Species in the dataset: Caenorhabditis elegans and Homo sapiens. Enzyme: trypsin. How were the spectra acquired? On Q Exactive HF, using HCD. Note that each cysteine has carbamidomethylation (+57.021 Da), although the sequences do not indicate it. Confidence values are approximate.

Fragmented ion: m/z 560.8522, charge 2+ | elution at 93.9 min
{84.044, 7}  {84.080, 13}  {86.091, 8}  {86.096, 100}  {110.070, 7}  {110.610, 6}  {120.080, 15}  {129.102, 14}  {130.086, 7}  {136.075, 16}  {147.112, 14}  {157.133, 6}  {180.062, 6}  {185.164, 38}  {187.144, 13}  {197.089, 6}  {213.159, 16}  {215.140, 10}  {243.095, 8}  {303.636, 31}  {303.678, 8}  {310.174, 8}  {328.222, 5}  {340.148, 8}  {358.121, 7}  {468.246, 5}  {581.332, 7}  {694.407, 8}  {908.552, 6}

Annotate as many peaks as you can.
y1 147.112
y2 310.174
y4 468.246
y5 581.332
y6 694.407
y8 908.552
b2 213.159
y1-H2O 129.102
y1-NH3 130.086
a2 185.164
int. LT-CO 187.144
int. LT 215.140
int. LTL 328.222
imm. K-NH3 84.080
imm. L/I 86.096
imm. Y 136.075

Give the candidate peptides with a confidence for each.
VLTLLLSAYK (confidence 99%)

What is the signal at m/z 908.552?
The peak at m/z 908.552 is the ion y8, which here means the last 8 residues (TLLLSAYK), charge 1+.